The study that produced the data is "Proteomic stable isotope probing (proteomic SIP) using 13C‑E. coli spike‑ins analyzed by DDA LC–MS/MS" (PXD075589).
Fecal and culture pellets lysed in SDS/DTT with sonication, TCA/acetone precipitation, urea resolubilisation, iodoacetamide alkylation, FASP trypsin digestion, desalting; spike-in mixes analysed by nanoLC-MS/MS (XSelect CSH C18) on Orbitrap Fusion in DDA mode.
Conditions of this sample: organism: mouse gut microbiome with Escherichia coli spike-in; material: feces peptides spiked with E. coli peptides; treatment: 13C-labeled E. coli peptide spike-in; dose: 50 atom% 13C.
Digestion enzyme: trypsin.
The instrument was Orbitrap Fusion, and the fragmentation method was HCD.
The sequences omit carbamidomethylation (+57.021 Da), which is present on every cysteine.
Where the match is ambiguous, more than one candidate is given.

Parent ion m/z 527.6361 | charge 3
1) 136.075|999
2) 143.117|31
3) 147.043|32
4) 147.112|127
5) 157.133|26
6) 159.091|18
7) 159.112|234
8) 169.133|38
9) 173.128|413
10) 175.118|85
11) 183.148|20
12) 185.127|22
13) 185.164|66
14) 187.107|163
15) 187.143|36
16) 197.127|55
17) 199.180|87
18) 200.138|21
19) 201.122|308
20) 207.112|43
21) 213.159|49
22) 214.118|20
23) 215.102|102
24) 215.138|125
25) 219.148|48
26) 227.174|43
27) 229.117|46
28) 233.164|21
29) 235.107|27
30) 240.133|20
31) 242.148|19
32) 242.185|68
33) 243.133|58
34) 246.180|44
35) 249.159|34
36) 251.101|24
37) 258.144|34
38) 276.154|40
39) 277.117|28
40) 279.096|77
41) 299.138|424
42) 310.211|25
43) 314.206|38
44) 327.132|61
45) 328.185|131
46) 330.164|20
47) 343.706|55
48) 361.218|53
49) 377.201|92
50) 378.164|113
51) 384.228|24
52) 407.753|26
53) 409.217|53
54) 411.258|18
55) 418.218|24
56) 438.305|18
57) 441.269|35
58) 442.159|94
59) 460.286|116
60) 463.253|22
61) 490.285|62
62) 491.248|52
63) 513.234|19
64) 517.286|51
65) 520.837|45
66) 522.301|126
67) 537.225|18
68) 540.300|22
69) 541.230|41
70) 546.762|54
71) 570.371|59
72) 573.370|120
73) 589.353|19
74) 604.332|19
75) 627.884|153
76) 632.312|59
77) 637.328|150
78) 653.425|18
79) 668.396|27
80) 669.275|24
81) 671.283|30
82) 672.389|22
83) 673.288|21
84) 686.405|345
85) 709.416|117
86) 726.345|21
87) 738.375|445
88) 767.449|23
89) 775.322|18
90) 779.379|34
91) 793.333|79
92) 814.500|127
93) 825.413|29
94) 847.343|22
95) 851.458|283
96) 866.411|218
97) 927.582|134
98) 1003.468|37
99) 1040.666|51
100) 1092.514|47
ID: YYDVILKPIVTEK, 0.98
Modified residues: none | Calculated monoisotopic mass: 1579.8861 Da | Bonds covered: 11 of 12 | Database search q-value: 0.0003
Peak assignments: {"136.075": "imm Y", "147.112": "y1", "258.144": "y2-H2O", "276.154": "y2", "299.138": "a2", "310.211": "int PIV", "314.206": "int IVT", "327.132": "b2", "328.185": "int DVI", "330.164": "int VTE", "343.706": "y6 2+", "377.201": "y3", "378.164": "int YDV", "407.753": "y7 2+", "411.258": "int PIVT", "438.305": "int KPIV", "441.269": "int DVIL", "442.159": "b3", "491.248": "int YDVI", "513.234": "a4", "520.837": "y9 2+", "540.300": "int PIVTE", "541.230": "b4", "570.371": "y10 2+", "589.353": "y5", "627.884": "y11 2+", "668.396": "y6-H2O", "686.405": "y6", "709.416": "y12 2+", "814.500": "y7", "927.582": "y8", "1040.666": "y9"}